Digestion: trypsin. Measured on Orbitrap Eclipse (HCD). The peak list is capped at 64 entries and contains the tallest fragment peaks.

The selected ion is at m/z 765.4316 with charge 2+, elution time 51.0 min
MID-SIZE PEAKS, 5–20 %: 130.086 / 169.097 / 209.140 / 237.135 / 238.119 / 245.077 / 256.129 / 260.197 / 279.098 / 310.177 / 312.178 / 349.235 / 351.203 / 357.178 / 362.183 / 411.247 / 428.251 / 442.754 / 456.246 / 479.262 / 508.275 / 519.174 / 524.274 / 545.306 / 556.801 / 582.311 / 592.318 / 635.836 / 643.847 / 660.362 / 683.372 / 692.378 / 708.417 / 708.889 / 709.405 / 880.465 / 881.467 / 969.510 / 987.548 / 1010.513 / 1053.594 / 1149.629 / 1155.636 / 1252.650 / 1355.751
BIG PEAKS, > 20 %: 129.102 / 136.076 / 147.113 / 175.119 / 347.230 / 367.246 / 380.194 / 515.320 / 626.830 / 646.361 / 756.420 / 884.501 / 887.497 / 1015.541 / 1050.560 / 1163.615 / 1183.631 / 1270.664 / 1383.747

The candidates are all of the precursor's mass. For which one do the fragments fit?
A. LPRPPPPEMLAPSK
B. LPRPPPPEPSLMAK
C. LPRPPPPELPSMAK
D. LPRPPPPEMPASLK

Chosen: D (LPRPPPPEMPASLK). Ion matches (b and y): 15 for A, 12 for B, 12 for C and 22 for D.

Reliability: 99%
Fragment assignments:
* 1015.541 = b9+
* 1163.615 = y11+
* 515.320 = y5+
* 884.501 = b8+
* 367.246 = b3+
* 756.420 = parent-H2O++
* 147.113 = y1+
* 1183.631 = b11+
* 129.102 = y1-H2O+
* 347.230 = y3+
* 1270.664 = b12+
* 626.830 = b12-H2O++
* 1383.747 = b13+
* 646.361 = y6+
* 260.197 = y2+
* 635.836 = b12++
* 660.362 = y12++
* 987.548 = a9+
* 708.889 = y13++
* 238.119 = internal PAS-H2O
* 1355.751 = a13+
* 256.129 = internal PAS
* 508.275 = b9++
* 349.235 = b3-H2O+
* 442.754 = b8++
* 592.318 = b11++
* 130.086 = y1-NH3+
* 1155.636 = a11+
* 969.510 = y9+
* 556.801 = b10++
* 1252.650 = b12-H2O+
* 683.372 = b13-H2O++
* 582.311 = y11++
* 692.378 = b13++
* 169.097 = internal PA